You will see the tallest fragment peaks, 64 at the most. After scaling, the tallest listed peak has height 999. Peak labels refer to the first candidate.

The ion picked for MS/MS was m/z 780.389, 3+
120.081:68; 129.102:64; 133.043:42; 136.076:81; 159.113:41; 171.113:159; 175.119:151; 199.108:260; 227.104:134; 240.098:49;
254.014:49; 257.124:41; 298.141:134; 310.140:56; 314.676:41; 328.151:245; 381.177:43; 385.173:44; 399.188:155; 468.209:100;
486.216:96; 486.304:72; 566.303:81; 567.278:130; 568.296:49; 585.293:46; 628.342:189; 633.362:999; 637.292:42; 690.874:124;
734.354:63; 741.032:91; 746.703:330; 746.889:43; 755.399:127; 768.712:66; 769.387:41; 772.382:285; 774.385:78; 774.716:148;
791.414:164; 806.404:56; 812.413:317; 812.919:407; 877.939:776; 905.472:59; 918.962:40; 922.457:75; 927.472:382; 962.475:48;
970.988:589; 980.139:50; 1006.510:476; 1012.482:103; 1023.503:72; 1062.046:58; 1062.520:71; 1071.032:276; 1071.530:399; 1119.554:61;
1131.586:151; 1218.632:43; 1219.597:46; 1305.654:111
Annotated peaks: y1 at 175.119 | y11 2+ at 633.362 | y12 2+ at 690.874 | y13 2+ at 755.399 | y14 2+ at 812.413 | y15 2+ at 877.939 | y16 2+ at 927.472 | y17 2+ at 970.988 | y18 2+ at 1006.510 | y19 2+ at 1071.032 | y20 2+ at 1119.554 | y20 3+ at 746.703 | b2 at 199.108 | b3 at 328.151 | b4 at 399.188 | b5 at 486.216 | b6 at 585.293 | y13-NH3 2+ at 746.889 | y16-NH3 2+ at 918.962 | y17-NH3 2+ at 962.475 | y19-NH3 2+ at 1062.520 | b3-H2O at 310.140 | b4-H2O at 381.177 | b5-H2O at 468.209 | b6-H2O at 567.278 | a2 at 171.113 | precursor-H2O 3+ at 774.385 | precursor-NH3 3+ at 774.716 | int PE at 227.104 | int PEA at 298.141 | int PEAS at 385.173 | y14 2+ M+1 at 812.919 | y19 2+ M+1 at 1071.530
Matches:
#1 TPEASVMNEDPISNLCRPPLR (confidence 99%)
Elemental formula: C98H163N29O33S2
Calculated monoisotopic mass: 2338.1410 Da
Share of listed intensity explained: 75%
Species: Mus musculus
Observed mass: 2338.145 Da
Residues the ladder does not order: P11-L20

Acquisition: The sample originates from Mus musculus. Experimental condition: material: primary myoblasts; genotype: floxed control (Tnf flox); time: 2 days differentiation; extract: nuclear protein fraction. The protease used was trypsin. The mass spectrometer used was Orbitrap Exploris 480, with HCD as the fragmentation method.